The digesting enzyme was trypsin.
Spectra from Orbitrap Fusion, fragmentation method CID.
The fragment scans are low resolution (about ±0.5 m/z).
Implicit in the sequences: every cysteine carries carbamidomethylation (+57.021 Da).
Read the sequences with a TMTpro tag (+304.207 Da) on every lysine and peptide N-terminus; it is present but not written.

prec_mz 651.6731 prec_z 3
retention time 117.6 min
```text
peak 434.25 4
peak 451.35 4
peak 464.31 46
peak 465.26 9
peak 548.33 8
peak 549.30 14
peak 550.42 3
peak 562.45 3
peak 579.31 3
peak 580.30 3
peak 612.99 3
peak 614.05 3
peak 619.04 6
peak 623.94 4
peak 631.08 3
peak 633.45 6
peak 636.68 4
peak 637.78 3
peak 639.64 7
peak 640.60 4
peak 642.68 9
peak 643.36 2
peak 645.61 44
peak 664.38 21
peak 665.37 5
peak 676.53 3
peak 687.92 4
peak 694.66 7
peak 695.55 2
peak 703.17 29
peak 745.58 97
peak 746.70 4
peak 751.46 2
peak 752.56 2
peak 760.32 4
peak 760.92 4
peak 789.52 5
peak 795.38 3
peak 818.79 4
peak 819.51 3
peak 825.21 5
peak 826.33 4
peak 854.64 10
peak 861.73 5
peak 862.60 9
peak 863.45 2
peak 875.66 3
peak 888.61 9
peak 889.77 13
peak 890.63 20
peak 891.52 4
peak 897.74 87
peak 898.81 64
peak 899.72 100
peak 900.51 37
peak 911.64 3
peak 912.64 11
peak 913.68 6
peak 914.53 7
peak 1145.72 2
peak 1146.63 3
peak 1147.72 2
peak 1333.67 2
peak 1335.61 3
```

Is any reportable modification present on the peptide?
Modifications to report: none.

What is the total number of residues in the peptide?
11 residues.

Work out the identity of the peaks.
464.31,y4
579.31,y5
645.61,y8^2+
703.17,y9^2+
434.25,b1
549.30,b2
664.38,b3
795.38,b4
687.92,b6^2+
745.58,b7^2+
854.64,b9^2+
889.77,b10^2+
465.26,y4 isotope
550.42,b2 isotope
665.37,b3 isotope

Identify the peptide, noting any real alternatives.
EDDMFKDFAAR 99%

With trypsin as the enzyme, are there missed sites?
1, C-terminal to K6.